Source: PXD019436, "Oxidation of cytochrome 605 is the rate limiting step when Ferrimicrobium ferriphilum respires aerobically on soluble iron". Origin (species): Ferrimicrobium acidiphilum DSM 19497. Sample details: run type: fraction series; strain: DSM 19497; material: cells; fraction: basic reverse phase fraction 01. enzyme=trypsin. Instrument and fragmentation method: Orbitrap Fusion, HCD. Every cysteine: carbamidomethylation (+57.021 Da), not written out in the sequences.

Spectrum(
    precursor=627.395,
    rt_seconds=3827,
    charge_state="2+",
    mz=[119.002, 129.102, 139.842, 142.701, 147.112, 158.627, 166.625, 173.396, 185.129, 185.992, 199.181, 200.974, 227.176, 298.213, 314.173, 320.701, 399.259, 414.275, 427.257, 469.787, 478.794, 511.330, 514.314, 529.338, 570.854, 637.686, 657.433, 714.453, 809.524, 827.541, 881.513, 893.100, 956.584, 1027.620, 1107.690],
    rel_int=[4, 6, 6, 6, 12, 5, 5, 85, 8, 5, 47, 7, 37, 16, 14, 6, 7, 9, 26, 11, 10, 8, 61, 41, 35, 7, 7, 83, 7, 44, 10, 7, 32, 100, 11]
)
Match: ILAELGKPATLK
P(correct): 99%
Modified residues: none
Chemical formula: C58H104N14O16
Theoretical neutral mass: 1252.7755 Da
Intensity explained: 80%
Taxon: Ferrimicrobium acidiphilum
Neutral mass: 1252.775 Da
Annotation: 129.102 is y1-18 | 147.112 is y1 | 185.129 is LA internal | 199.181 is a2 | 227.176 is b2 | 298.213 is b3 | 314.173 is LAE internal | 399.259 is a4 | 414.275 is y8^2+ | 427.257 is b4 | 469.787 is y9-18^2+ | 478.794 is y9^2+ | 511.330 is y5-18 | 514.314 is y10^2+ | 529.338 is y5 | 570.854 is y11^2+ | 657.433 is y6 | 714.453 is y7 | 809.524 is y8-18 | 827.541 is y8 | 956.584 is y9 | 1027.620 is y10 | 1107.690 is b11